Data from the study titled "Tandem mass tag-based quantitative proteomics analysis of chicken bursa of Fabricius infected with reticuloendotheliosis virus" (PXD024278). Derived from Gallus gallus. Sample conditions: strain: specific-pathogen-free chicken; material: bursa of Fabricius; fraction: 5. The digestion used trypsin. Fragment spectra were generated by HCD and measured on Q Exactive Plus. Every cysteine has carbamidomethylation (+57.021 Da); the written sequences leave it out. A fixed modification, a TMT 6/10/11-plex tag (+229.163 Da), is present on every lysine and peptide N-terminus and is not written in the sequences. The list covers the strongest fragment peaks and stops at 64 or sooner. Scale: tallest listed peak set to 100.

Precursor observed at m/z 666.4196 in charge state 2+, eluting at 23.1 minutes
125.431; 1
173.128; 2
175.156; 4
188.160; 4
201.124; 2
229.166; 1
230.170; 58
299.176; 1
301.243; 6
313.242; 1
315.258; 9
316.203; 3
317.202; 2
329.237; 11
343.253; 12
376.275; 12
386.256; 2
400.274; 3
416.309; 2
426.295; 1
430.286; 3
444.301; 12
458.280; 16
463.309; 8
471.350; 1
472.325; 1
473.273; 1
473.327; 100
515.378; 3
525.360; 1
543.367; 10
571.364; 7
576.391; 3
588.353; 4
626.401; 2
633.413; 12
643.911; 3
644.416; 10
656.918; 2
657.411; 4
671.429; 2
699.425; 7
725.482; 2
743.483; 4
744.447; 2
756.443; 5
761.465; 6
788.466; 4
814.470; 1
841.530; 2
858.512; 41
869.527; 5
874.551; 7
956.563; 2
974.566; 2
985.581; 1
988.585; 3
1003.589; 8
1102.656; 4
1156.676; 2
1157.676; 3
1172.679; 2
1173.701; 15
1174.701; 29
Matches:
#1 VELQGLSK - 99%
Calculated monoisotopic mass: 1330.8226 Da
Precursor error: +1.5 ppm
Intensity explained: 39%
Bond coverage: 7 of 7
Protein's organism: Gallus gallus
Residues whose order the peaks leave open: none
Peak identities: 230.17 = tag ion | 301.24 = a1 | 329.24 = b1 | 376.28 = y1 | 430.29 = a2 | 458.28 = b2 | 463.31 = y2 | 543.37 = a3 | 571.36 = b3 | 576.39 = y3 | 633.41 = y4 | 657.41 = parent-H2O 2+ | 671.43 = a4 | 699.43 = b4 | 744.45 = y5-NH3 | 756.44 = b5 | 761.47 = y5 | 841.53 = a6 | 869.53 = b6 | 874.55 = y6 | 956.56 = b7 | 985.58 = y7-H2O | 1003.59 = y7